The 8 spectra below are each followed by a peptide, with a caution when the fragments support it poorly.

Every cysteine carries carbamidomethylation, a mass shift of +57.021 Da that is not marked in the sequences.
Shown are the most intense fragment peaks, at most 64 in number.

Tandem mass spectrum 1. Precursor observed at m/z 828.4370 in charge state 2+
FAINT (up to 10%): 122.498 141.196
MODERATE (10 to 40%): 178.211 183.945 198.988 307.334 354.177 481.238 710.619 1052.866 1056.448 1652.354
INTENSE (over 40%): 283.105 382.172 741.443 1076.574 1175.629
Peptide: [-17.0265]-QNGVVVGSDIAELLMK - very likely, 90%
Error: -0.3 ppm; Matched intensity: 62%
Assignments: 283.105 b3, 354.177 a4, 382.172 b4, 481.238 b5, 1076.574 y10, 1175.629 y11

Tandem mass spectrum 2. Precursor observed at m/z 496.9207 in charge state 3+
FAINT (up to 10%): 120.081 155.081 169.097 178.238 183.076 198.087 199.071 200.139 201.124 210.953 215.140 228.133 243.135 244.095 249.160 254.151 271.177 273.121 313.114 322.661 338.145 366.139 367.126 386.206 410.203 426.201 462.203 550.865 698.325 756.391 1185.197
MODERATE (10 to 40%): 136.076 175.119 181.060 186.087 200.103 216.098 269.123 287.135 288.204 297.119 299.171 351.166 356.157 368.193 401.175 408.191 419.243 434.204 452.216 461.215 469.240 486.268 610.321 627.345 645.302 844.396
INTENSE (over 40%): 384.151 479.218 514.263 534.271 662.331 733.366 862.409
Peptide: SQANLLEAQDMIR - near certain, 99%
Error: +0.0 ppm; Matched intensity: 73%
Assignments: 175.119 y1, 186.087 AN internal, 198.087 b2-H2O, 199.071 b2-NH3, 200.103 QA internal, 200.139 NL-CO internal, 215.140 LE-CO internal, 216.098 b2, 228.133 NL internal, 243.135 LE internal, 244.095 QD internal, 269.123 b3-H2O, 271.177 y2-NH3, 287.135 b3, 288.204 y2, 299.171 ANL internal, 322.661 y5-H2O++, 384.151 b4-NH3, 401.175 b4, 419.243 y3, 486.268 a5, 514.263 b5, 534.271 y4, 610.321 b6-NH3, 627.345 b6, 645.302 y5-NH3, 662.331 y5, 733.366 y6, 756.391 b7, 844.396 y7-H2O, 862.409 y7

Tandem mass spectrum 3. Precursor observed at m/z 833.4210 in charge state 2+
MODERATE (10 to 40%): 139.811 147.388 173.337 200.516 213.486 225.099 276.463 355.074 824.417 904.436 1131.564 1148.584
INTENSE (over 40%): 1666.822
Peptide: HSGHVSALDINPYQK - very likely, 90%
Error: +0.2 ppm; Matched intensity: 33%
Assignments: 225.099 b2, 824.417 prec-H2O++, 904.436 b9, 1131.564 b11, 1148.584 y10

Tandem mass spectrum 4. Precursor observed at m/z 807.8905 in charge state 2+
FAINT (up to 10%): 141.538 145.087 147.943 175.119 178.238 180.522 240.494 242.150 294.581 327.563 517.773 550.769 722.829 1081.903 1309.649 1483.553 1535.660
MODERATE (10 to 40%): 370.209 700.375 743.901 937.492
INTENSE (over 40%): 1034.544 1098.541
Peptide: IQQM[+15.9949]PPGM[+15.9949]PSAAQAR - very likely, 90%
Error: +0.6 ppm; Matched intensity: 70%
Assignments: 175.119 y1, 242.150 b2, 370.209 b3, 700.375 y7, 937.492 y10-CH4SO, 1034.544 y11-CH4SO, 1098.541 y11

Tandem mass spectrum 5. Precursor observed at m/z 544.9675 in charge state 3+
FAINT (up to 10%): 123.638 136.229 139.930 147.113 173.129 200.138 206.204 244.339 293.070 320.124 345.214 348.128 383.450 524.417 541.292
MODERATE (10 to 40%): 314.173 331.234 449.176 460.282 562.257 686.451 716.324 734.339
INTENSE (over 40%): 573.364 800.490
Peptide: TM[+15.9949]AELTAVNILEALK - near certain, 99%
Error: +0.2 ppm; Matched intensity: 76%
Assignments: 147.113 y1, 314.173 AEL internal, 320.124 b3, 331.234 y3, 449.176 b4, 460.282 y4, 562.257 b5, 573.364 y5, 686.451 y6, 716.324 b7-H2O, 734.339 b7, 800.490 y7

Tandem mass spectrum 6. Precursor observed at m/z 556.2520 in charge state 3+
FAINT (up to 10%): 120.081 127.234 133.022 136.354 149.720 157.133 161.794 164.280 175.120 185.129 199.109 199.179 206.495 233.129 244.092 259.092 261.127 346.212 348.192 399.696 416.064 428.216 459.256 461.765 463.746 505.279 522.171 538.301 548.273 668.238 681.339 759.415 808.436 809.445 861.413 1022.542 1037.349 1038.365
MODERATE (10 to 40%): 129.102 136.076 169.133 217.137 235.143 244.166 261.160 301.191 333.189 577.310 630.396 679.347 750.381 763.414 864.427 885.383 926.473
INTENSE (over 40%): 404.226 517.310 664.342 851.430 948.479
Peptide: DQMM[+15.9949]EQEELIAGTR - toss-up, 55%; or DQM[+15.9949]MEQEELIAGTR - toss-up, 40%
Localization is not certain.
Assignments (best match): 175.120 y1, 244.092 b2, 333.189 y3, 404.226 y4, 517.310 y5, 522.171 b4, 630.396 y6, 1037.349 b8

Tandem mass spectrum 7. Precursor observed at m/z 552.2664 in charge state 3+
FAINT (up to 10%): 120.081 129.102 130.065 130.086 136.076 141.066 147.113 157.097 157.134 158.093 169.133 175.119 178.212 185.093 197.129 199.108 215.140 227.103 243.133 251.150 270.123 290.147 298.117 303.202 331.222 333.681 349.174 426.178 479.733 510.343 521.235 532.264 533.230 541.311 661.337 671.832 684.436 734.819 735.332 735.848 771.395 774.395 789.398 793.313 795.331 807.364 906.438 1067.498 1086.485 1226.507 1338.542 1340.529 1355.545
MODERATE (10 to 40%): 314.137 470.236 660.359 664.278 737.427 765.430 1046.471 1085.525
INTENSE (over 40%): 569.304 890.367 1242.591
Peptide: RSPEVPVPEMNEDR - near certain, 99%
Error: -0.4 ppm; Matched intensity: 55%
Assignments: 157.097 SP-CO internal, 158.093 y1-NH3, 169.133 VP-CO internal, 175.119 y1, 185.093 SP internal, 197.129 VP internal, 199.108 PE-CO internal, 227.103 PE internal, 290.147 y2, 314.137 SPE internal, 333.681 b6++, 470.236 b4, 533.230 y4, 541.311 a5, 569.304 b5, 664.278 y5, 737.427 a7, 765.430 b7, 793.313 y6, 890.367 y7, 1086.485 y9

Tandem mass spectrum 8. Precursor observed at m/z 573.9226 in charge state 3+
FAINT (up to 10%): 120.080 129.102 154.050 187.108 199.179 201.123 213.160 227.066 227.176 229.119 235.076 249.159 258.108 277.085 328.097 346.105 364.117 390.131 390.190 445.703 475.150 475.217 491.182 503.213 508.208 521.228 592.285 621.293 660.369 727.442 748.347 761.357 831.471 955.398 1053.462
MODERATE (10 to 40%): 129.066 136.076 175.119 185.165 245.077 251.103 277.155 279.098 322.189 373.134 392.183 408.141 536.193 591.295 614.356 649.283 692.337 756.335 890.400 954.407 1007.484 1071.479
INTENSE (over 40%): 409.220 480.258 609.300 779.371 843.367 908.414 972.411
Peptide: GAEDYLVESM[+15.9949]EASFR - near certain, 99%
Error: +0.1 ppm; Matched intensity: 86%
Assignments: 120.080 imm. F, 129.066 b2, 136.076 imm. Y, 175.119 y1, 185.165 LV-CO internal, 201.123 VE-CO internal, 213.160 LV internal, 227.066 ED-H2O internal, 229.119 VE internal, 235.076 SM[+15.9949] internal, 245.077 ED internal, 249.159 YL-CO internal, 251.103 DY-CO internal, 258.108 b3, 277.085 M[+15.9949]E internal, 277.155 YL internal, 279.098 DY internal, 322.189 y2, 346.105 ESM[+15.9949]-H2O internal, 364.117 ESM[+15.9949] internal, 373.134 b4, 390.131 EDY-H2O internal, 392.183 DYL internal, 408.141 EDY internal, 409.220 y3, 480.258 y4, 521.228 EDYL internal, 591.295 y5-H2O, 609.300 y5, 621.293 a6, 649.283 b6, 692.337 y6-CH4SO, 748.347 b7, 756.335 y6, 779.371 y7-CH4SO, 843.367 y7, 908.414 y8-CH4SO, 954.407 y8-H2O, 972.411 y8, 1007.484 y9-CH4SO, 1053.462 y9-H2O, 1071.479 y9

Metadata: The study's record names Spodoptera frugiperda and Trichoplusia ni. Digestion: trypsin. Fragment m/z values are singly charged equivalents where a charge could be assigned, and as recorded otherwise.